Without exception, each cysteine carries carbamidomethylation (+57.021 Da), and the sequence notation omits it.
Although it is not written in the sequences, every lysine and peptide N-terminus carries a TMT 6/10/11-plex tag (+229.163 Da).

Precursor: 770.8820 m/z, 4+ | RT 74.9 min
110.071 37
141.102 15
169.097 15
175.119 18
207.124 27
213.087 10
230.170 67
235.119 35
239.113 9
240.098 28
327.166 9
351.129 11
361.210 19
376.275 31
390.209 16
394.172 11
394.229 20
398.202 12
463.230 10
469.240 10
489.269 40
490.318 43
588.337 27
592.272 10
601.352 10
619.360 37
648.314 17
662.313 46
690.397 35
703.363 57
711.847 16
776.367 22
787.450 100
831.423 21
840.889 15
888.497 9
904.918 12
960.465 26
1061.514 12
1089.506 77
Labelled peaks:
- 376.275: y1 +K
- 490.318: y2 +N
- 619.360: y3 +E
- 690.397: y4 +A
- 787.450: y5 +P
- 394.229: y5 2+
- 888.497: y6 +T
- 361.210: b1 +M
- 489.269: b2 +Q
- 588.337: b3 +V
- 703.363: b4 +D
- 831.423: b5 +Q
- 960.465: b6 +E
- 1089.506: b7 +E
- 662.313: b9 2+ +PH
- 711.847: b10 2+ +V
- 776.367: b11 2+ +E
- 840.889: b12 2+ +E
- 904.918: b13 2+ +Q
- 601.352: y3-H2O
- 1061.514: a7
- 141.102: int PA-CO
- 169.097: int PA
- 207.124: int PH-CO
- 235.119: int PH
- 327.166: int QTP
- 398.202: int QTPA
- 463.230: int EPHV
- 592.272: int PHVEE
- 110.071: imm(H)
- 230.170: cleaved tag
Sequence: MQVDQEEPHVEEQQQQTPAENK
Confidence: 0.99
Elemental formula: C123[13C]8H208N34[15N]2O47S
Calculated mass: 3079.4922 Da
Precursor error: +2.2 ppm
Share of listed intensity explained: 88%
Protein: Heat shock 70 kDa protein 4 (HSPA4, P34932)
Position in protein: 522-543
Organism: Homo sapiens
Observed mass: 3079.499 Da
Order not shown by the fragments: P8-H9

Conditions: Material from Homo sapiens was analysed. For digestion, trypsin was used. The instrument in this experiment was Q Exactive.